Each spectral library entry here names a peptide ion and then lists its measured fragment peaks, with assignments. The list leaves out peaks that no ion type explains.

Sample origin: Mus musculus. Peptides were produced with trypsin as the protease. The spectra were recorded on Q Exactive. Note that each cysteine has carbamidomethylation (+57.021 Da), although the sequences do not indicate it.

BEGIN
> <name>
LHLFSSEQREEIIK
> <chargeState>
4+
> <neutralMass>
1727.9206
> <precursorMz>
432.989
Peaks
120.081 <77> imm. F
129.103 <48> y1-H2O
130.087 <42> y1-NH3
147.113 <57> y1
223.156 <18> a2
251.151 <100> b2
260.198 <24> y2
364.235 <67> b3
449.755 <7> y7-NH3²⁺
458.267 <20> y7²⁺
483.311 <3> a4
511.306 <14> b4
513.785 <7> y8-H2O²⁺
522.791 <12> y8²⁺
543.254 <16> int(EQRE)
557.301 <3> y9-H2O²⁺
566.301 <19> y9²⁺
609.822 <2> y10²⁺
END
Match confidence: very high

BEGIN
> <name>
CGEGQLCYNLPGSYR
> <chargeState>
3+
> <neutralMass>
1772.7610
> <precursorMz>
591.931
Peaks
133.043 <37> a1
136.076 <64> imm. Y
175.120 <21> y1
218.061 <3> b2
224.103 <2> int(PGS-H2O)
242.114 <4> int(PGS)
290.148 <15> y5²⁺
347.103 <9> b3
404.125 <3> b4
438.144 <4> int(CYN)
482.237 <25> y4
514.173 <3> b5-H2O
515.163 <3> b5-NH3
532.185 <16> b5
562.265 <11> y5-NH3
579.290 <100> y5
645.270 <11> b6
692.380 <3> y6
806.420 <5> y7
969.484 <5> y8
END
Match confidence: very high